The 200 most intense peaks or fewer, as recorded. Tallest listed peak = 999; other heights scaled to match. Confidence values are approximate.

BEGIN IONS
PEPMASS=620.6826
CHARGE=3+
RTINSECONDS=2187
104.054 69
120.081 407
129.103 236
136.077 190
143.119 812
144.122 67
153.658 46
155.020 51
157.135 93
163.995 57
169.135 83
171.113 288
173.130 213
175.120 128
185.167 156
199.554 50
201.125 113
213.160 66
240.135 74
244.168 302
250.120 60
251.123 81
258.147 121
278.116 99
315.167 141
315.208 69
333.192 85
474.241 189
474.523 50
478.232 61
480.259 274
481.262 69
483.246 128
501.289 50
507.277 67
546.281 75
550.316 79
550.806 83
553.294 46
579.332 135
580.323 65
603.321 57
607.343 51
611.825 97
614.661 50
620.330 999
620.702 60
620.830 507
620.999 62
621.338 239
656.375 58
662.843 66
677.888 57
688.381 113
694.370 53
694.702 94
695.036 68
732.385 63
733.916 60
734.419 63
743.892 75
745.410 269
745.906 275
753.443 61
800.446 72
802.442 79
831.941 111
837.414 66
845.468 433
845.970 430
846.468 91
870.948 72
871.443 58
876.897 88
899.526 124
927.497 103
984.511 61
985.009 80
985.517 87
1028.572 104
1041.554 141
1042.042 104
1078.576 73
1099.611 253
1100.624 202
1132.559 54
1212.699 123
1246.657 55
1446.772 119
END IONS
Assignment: AVSINYIAETVERVAPK
Probability correct: 99%
Lower-ranked matches: none found
Elemental formula: C83H138N22O26
Monoisotopic mass: 1859.0153 Da
Error: +5.8 ppm
Share of listed intensity explained: 39%
Backbone bonds with an ion: 11 of 16
Source protein: GTP cyclohydrolase 1 type 2 homolog (DEACI_4038, A0A8S0Y4T4)
Position in protein: 2-18
Organism: Acididesulfobacillus acetoxydans
Measured neutral mass: 1859.026 Da
What each peak is: y2 244.168 | y3 315.208 | y8 899.526 | y9 1028.572 | y10 1099.611 | y10²⁺ 550.316 | y11 1212.699 | y12²⁺ 688.381 | y13²⁺ 745.410 | y15²⁺ 845.468 | b2 171.113 | b3 258.147 | b13 1446.772 | y1-H2O 129.103 | b3-H2O 240.135 | a2 143.119 | internal SIN 315.167 | internal SINY 478.232 | imm. Y 136.077 | a2 isotope 144.122 | y13²⁺ isotope 745.906 | y15²⁺ isotope 845.970 | y15²⁺ 2nd isotope 846.468

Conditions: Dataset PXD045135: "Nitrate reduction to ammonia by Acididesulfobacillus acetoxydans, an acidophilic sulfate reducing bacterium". The sample was sourced from Acididesulfobacillus acetoxydans. Sample conditions: strain: DSM 29876; material: cells; medium: anoxic basal medium with glycerol and yeast extract; time: mid-exponential phase; treatment: sulfate as electron acceptor (20 mM sulfate). Proteins were proteolysed with trypsin. Fragment spectra were generated by HCD and measured on Orbitrap Exploris 480.